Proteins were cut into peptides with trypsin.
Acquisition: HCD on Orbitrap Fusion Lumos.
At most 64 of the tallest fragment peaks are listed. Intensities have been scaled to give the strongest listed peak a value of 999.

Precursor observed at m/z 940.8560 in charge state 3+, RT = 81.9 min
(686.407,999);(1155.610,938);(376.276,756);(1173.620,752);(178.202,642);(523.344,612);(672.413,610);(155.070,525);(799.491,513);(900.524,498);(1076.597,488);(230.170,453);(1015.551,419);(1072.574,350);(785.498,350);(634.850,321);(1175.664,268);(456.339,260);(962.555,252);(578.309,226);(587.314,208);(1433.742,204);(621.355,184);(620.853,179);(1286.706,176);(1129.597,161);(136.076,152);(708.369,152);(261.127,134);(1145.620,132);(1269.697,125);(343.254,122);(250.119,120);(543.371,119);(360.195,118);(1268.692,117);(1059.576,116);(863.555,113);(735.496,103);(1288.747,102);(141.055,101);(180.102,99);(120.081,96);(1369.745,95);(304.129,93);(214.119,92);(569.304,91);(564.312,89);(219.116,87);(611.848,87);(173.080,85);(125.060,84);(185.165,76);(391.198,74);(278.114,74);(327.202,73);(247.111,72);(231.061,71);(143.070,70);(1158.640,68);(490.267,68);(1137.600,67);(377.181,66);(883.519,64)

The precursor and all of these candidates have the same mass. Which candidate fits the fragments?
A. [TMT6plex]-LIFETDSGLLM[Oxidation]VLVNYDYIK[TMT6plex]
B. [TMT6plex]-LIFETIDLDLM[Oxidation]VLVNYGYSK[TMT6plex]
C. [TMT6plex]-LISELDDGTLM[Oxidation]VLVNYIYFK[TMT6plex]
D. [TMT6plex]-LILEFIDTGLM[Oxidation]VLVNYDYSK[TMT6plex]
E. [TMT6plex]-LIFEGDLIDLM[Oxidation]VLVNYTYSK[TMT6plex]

The answer is C. Matched b and y ions by option: 3 for A, 4 for B, 19 for C, 3 for D and 3 for E.

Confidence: 0.99
Ions assigned: 686.407 -> y3, 1155.610 -> b9-18, 376.276 -> y1, 1173.620 -> b9, 523.344 -> y2, 672.413 -> b4, 799.491 -> y4, 900.524 -> b6, 1076.597 -> y6, 230.170 -> whole tag, 1015.551 -> b7, 1072.574 -> b8, 785.498 -> b5, 1175.664 -> y7, 456.339 -> b2, 962.555 -> y5, 1433.742 -> b11, 1286.706 -> b10, 136.076 -> immonium Y, 261.127 -> internal-LM[Oxidation], 1145.620 -> a9, 1269.697 -> b10-18 isotope, 343.254 -> b1, 250.119 -> internal-NY-28, 543.371 -> b3, 360.195 -> internal-LM[Oxidation]V, 1268.692 -> b10-18, 1059.576 -> y6-17, 1288.747 -> y8, 120.081 -> immonium F, 1369.745 -> b11-64, 214.119 -> internal-VN, 219.116 -> internal-M[Oxidation]V-28, 391.198 -> internal-NYI, 278.114 -> internal-NY, 327.202 -> internal-LVN, 247.111 -> internal-M[Oxidation]V, 231.061 -> internal-DD, 1158.640 -> y7-17, 490.267 -> internal-LVNY, 377.181 -> internal-VNY